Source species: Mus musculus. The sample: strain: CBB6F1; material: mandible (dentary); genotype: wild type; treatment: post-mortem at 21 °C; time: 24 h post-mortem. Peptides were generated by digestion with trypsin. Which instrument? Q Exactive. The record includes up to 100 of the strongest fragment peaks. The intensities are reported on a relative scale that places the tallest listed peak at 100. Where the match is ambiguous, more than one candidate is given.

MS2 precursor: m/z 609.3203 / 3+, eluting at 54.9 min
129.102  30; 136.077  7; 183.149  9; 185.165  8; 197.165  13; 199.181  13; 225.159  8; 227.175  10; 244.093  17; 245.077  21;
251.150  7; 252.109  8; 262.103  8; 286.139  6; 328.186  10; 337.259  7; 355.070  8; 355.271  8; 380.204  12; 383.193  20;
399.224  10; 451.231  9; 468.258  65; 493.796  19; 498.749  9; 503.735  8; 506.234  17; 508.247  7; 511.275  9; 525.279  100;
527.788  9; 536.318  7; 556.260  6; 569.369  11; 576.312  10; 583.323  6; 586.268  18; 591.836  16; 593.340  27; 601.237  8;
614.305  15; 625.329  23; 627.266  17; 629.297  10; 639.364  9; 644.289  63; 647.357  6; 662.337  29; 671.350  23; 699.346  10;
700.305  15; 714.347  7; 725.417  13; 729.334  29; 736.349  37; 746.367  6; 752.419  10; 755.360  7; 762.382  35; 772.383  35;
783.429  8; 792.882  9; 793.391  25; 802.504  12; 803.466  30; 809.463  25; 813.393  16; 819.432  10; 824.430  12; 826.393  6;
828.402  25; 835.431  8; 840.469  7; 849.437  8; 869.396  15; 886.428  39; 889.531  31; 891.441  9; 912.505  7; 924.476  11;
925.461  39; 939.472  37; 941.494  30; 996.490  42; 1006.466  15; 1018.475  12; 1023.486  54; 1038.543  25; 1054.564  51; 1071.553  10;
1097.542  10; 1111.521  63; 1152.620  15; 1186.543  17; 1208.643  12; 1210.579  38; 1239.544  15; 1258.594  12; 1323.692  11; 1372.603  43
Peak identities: {"y2": 262.10, "y6": 644.29, "y7": 772.38, "y8": 886.43, "y9": 1023.49, "y10": 1186.54, "y11^2": 629.30, "y12": 1372.60, "y13^2": 736.35, "y14^2": 792.88, "y15^2": 849.44, "b3": 355.27, "b5": 569.37, "b7": 803.47, "b9": 1054.56, "b9^2": 527.79, "b10^2": 591.84, "b13^2": 725.42, "y2-18": 244.09, "y2-17": 245.08, "y6-17": 627.27, "y7-17": 755.36, "y8-17": 869.40, "y9-17": 1006.47, "y9-17^2": 503.74, "b2-17": 225.16, "b3-18": 337.26, "b10-17^2": 583.32, "internal-VDA": 286.14, "internal-IVD": 328.19, "internal-HNK": 380.20, "internal-PIGD": 383.19, "internal-IVDA": 399.22, "immonium Y": 136.08}
Proposed peptides: {"KLIVDAYHNKPIGDQD": "99%"}
PTMs: none
Molecular formula: C81H128N22O26
Share of listed intensity explained: 35%
Backbone bonds with an ion: 12 of 15
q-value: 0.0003
From protein: Dentin matrix acidic phosphoprotein 1 (Dmp1, O55188)
Protein positions: 480-495
Taxon: Mus musculus
Termini: one end was not made by the enzyme
Order not shown by the fragments: P11-G13, Q15-D16